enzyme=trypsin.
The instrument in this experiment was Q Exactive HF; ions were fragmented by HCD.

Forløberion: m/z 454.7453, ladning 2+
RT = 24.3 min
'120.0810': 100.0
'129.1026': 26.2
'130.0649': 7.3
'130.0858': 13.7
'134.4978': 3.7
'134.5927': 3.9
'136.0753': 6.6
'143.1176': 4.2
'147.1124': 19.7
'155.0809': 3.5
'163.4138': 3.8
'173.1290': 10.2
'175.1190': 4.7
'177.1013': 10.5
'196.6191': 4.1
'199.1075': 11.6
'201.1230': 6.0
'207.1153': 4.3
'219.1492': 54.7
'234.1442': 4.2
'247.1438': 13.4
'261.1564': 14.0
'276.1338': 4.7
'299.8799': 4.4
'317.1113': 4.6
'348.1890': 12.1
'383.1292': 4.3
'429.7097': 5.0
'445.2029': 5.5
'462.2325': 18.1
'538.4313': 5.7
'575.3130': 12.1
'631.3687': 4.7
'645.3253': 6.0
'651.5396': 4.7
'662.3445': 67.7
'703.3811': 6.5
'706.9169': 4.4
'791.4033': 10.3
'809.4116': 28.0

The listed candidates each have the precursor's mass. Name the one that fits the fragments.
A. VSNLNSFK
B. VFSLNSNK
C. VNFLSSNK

The answer is B. The b and y ion matches total 2 for A, 8 for B and 4 for C.

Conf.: firm
Ions assigned: 147.1124 y1; 261.1564 y2; 348.1890 y3; 462.2325 y4; 575.3130 y5; 662.3445 y6; 809.4116 y7; 247.1438 b2; 129.1026 y1-H2O; 130.0858 y1-NH3; 445.2029 y4-NH3; 645.3253 y6-NH3; 791.4033 y7-H2O; 219.1492 a2; 173.1290 SL-CO internal; 201.1230 SL internal; 120.0810 imm(F)